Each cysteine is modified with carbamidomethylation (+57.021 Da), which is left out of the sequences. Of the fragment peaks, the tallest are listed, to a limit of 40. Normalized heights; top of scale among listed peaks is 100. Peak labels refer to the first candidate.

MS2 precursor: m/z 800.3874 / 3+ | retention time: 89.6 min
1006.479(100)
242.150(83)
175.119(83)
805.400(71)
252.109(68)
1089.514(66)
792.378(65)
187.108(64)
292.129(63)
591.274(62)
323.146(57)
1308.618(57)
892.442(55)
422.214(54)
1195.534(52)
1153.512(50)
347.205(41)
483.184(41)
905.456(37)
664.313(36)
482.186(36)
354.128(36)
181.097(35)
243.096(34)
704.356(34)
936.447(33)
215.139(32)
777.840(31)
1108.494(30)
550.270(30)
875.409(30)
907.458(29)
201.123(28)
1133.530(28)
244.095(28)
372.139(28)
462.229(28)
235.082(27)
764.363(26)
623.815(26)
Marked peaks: 1006.479 y9; 242.150 internal QL; 175.119 y1; 805.400 y7; 252.109 b2; 1089.514 y10-64; 792.378 b7; 591.274 y5; 323.146 b3; 892.442 y8; 422.214 b4; 1153.512 y10; 347.205 y3; 905.456 b8; 664.313 b6; 704.356 y6; 215.139 internal TL; 875.409 y8-17; 1133.530 b10; 462.229 y4; 235.082 b2-17; 623.815 b11(2+)
Possible peptides:
  NHAVNQQLNNLM[+15.9949]NSTLEDATR (prob. 0.99)
Modified residues: oxidation on M12 | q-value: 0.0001 | Source protein: RING-type domain-containing protein (C38D9.2, Q9XVC4) | Location: 268-288 | Species: Caenorhabditis elegans | Observed mass: 2398.140 Da | Residues whose order the peaks leave open: N1-H2, N5-Q6, A19-T20

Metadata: Species listed for the study: Caenorhabditis elegans and Homo sapiens. Digested with trypsin. Instrument: Q Exactive HF; fragmentation: HCD.